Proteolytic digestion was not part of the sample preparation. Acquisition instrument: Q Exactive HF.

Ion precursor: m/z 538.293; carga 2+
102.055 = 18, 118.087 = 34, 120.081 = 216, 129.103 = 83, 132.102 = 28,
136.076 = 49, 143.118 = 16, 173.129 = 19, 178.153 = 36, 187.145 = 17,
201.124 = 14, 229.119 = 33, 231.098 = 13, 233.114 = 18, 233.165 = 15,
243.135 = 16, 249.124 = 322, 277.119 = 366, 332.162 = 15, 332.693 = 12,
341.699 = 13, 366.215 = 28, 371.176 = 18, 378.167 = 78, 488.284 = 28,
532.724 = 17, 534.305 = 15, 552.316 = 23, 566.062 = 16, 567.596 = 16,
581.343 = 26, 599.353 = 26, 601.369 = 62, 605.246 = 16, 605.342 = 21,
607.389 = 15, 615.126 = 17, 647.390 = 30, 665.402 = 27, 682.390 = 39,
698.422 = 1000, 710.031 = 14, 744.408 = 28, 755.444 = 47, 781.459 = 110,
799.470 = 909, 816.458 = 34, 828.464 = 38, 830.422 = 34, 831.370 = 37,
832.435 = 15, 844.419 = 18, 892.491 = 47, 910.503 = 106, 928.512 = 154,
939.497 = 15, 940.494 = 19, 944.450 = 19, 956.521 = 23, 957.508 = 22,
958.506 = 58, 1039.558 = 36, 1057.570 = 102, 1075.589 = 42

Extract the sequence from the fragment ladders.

The precursor is at m/z 538.293, its charge is 2+, and its neutral mass is 1074.571 Da.

With water plus a proton (19.018) as the starting point, the y ladder from the C-terminus reads:
y1 118.087: +99.069 = V
y2 233.114: +115.027 = D
y4 488.284: +255.170 = tentatively R + V, order unknown
y5 601.369: +113.085 = L/I
y6 698.422: +97.053 = P
y7 799.470: +101.048 = T
y8 928.512: +129.042 = E
Interval from the last y ion to the full peptide (MH+): 147.07 = F

b series, N-terminal residue first, counted from a proton (1.007):
b2 277.119: +276.112 = tentatively E + F, order unknown
b3 378.167: +101.048 = T
b 744.408: +366.241 = a gap (residues unknown)
b 958.506: +214.098 = tentatively D + V, order unknown
Subtract the last b ion from the whole peptide (MH+, less water): 99.06 = V

Between the cleavages of b 744.408 and y 488.284, by the precursor mass: 156.11 = R
Between the cleavages of b 744.408 and y 233.114, by the precursor mass: 99.06 = V

With a calculated mass of 1074.571 Da, FETPLRVDV is the matched peptide. The masses do not tell L from I, so that choice is not read from the ladders.

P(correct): 99%
Ion assignments: immonium E = 102.055; y1 = 118.087; immonium F = 120.081; internal ET = 231.098; y2 = 233.114; a2 = 249.124; b2 = 277.119; b3 = 378.167; y4 = 488.284; internal PLRVD = 581.343; y5 = 601.369; y6 = 698.422; b6 = 744.408; y7-H2O = 781.459; y7 = 799.470; y8-H2O = 910.503; y8 = 928.512; b8-H2O = 940.494; b8 = 958.506